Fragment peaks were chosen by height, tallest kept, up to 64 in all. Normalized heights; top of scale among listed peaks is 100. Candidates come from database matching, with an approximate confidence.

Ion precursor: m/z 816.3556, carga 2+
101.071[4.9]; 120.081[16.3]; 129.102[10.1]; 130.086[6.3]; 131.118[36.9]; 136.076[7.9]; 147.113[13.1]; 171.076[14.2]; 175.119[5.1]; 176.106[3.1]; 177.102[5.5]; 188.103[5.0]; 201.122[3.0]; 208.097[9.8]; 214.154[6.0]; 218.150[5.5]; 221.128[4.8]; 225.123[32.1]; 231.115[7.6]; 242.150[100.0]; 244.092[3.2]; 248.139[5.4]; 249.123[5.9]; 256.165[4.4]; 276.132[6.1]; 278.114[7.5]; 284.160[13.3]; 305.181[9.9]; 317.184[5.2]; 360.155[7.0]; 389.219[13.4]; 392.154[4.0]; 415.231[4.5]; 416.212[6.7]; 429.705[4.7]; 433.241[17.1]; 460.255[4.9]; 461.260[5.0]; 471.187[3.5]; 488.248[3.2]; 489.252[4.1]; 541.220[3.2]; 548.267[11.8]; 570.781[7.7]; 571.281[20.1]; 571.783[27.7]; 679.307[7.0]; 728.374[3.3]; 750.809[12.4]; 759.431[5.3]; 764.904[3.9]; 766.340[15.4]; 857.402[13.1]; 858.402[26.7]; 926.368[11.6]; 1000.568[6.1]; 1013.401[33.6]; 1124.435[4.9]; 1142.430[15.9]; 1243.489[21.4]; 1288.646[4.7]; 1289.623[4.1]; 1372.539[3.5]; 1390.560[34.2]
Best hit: IQFTESC(+57.02)SMDQSAK
ID confidence: 0.99
PTMs: carbamidomethylation on C7
Calculated mass: 1630.6967 Da
Error: -0.0 ppm
Bonds covered: 11 of 13
Protein's organism: Homo sapiens
Assigned peaks: 101.071 (imm Q); 120.081 (imm F); 129.102 (y1-H2O); 130.086 (y1-NH3); 147.113 (y1); 201.122 (y2-NH3); 214.154 (a2); 218.150 (y2); 221.128 (int. FT-CO); 225.123 (b2-NH3); 242.150 (b2); 244.092 (int. DQ); 248.139 (int. QF-CO); 249.123 (int. FT); 276.132 (int. QF); 305.181 (y3); 389.219 (b3); 415.231 (y4-H2O); 416.212 (y4-NH3); 433.241 (y4); 548.267 (y5); 679.307 (y6); 750.809 (y13-H2O(2+)); 766.340 (y7); 926.368 (y8); 1013.401 (y9); 1124.435 (y10-H2O); 1243.489 (y11); 1372.539 (y12-H2O); 1390.560 (y12)

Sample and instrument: Sample: Homo sapiens. Experimental condition: material: colorectal tissue, microdissected cells (FFPE); clinical group: adenoma. Fragmentation was done with HCD.